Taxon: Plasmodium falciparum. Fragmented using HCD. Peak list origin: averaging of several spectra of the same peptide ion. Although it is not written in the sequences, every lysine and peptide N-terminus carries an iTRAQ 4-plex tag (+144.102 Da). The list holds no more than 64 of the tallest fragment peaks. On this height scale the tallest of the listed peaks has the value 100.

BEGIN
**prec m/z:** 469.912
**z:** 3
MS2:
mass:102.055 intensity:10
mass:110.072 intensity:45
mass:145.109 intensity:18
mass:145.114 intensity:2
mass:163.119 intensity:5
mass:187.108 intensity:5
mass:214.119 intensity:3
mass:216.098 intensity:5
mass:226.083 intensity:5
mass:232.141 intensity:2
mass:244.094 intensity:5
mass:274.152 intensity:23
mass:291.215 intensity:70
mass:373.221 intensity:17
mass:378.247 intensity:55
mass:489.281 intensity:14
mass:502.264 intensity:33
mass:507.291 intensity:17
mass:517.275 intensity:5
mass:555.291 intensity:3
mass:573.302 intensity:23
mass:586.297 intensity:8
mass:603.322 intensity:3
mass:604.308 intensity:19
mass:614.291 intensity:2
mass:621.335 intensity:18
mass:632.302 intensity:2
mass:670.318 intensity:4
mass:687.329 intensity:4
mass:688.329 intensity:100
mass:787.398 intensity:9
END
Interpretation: EVEADVNESK [secure, 99%]
Monoisotopic mass: 1406.7133 Da
Explained intensity: 85%
Order not fixed by the main ion series: none
Annotated peaks: 102.055 immonium E, 145.109 cleaved tag, 214.119 int(VN), 216.098 int(NE-CO), 226.083 int(NE-H2O), 244.094 int(NE), 274.152 b1, 291.215 y1, 373.221 b2, 378.247 y2, 489.281 y3-H2O, 502.264 b3, 507.291 y3, 555.291 b4-H2O, 573.302 b4, 603.322 y4-H2O, 604.308 y4-NH3, 621.335 y4, 670.318 b5-H2O, 688.329 b5, 787.398 b6